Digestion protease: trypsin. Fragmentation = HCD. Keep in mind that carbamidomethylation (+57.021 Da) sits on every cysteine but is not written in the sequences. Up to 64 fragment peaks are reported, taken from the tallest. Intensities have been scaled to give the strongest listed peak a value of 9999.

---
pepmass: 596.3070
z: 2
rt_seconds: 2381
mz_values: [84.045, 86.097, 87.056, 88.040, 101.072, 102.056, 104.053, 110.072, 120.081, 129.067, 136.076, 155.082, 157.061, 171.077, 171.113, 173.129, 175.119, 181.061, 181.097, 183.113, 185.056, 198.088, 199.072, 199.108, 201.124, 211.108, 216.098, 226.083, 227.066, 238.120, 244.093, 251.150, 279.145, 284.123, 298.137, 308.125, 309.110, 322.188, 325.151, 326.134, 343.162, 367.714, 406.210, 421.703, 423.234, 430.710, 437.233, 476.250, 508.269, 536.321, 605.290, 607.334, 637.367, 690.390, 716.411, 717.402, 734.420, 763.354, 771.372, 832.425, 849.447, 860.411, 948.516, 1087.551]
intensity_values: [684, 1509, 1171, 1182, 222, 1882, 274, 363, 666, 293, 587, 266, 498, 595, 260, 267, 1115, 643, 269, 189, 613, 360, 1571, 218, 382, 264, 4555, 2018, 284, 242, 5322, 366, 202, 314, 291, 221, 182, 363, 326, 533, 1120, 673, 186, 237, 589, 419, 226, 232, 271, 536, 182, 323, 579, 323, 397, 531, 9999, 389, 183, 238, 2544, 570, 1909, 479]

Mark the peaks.
y1 +R = 175.119 | y2 +F = 322.188 | y3 +T = 423.234 | y4 +L = 536.321 | y5 +T = 637.367 | y6 +P = 734.420 | y6++ = 367.714 | y7 +D = 849.447 | y8 +V = 948.516 | b2 +NE = 244.093 | b3 +V = 343.162 | y3-NH3 = 406.210 | y6-H2O = 716.411 | y7-NH3 = 832.425 | b2-H2O = 226.083 | b2-NH3 = 227.066 | b3-H2O = 325.151 | b3-NH3 = 326.134 | a1 = 87.056 | a2 = 216.098 | internal PT-CO = 171.113 | internal PT-H2O = 181.097 | internal PT = 199.108 | imm E-H2O = 84.045 | imm L/I = 86.097 | imm D = 88.040 | imm E = 102.056 | imm F = 120.081

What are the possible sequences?
NEVDPTLTFR (almost certain, 99%)
Further peaks fit a co-eluting peptide: IHWAVMTSPGTEEATR, charge 3, m/z 595.96; its peaks: b2 = 251.150 | b3 = 437.233 | y4 = 476.250 | b4 = 508.269 | y5 = 605.290 | b5 = 607.334 | y7 = 763.354 | y8 = 860.411